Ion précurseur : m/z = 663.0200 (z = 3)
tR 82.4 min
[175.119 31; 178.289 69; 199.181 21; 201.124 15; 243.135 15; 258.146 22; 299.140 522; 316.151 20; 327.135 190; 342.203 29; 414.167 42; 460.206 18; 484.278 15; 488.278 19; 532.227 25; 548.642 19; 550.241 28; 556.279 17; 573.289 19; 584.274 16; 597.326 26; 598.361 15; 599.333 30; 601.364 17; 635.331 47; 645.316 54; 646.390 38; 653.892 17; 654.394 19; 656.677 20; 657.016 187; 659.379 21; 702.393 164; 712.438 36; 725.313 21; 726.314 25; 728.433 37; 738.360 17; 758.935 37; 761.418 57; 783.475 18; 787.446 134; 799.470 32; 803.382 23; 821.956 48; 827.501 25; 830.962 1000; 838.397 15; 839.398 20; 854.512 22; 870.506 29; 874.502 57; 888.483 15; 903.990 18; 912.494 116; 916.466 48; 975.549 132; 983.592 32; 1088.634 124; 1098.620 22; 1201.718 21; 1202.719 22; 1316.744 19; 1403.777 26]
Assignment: YYSGISDILTLDETIKR - very strong
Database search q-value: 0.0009
Species: Escherichia coli
Neutral mass: 1986.038 Da
Residues whose order the peaks leave open: E13-K16
Matched peaks: 175.119 is y1 +R; 646.390 is y5; 761.418 is y6 +D; 874.502 is y7 +L; 975.549 is y8 +T; 488.278 is y8 2+; 1088.634 is y9 +L; 1201.718 is y10 +I; 601.364 is y10 2+; 1316.744 is y11 +D; 1403.777 is y12 +S; 702.393 is y12 2+; 758.935 is y13 2+ +I; 787.446 is y14 2+ +G; 830.962 is y15 2+ +S; 912.494 is y16 2+ +Y; 327.135 is b2 +YY; 414.167 is b3 +S; 584.274 is b5 +GI; 821.956 is y15-H2O 2+; 299.140 is a2; 556.279 is a5; 657.016 is prec-H2O 3+; 201.124 is int. IS; 258.146 is int. SGI; 316.151 is int. ISD; 342.203 is int. DIL; 1202.719 is y10 13C

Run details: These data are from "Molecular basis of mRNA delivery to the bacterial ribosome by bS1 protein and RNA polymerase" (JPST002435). Derived from Escherichia coli. The digestion used trypsin. Recorded with HCD fragmentation (instrument: Orbitrap Fusion Lumos).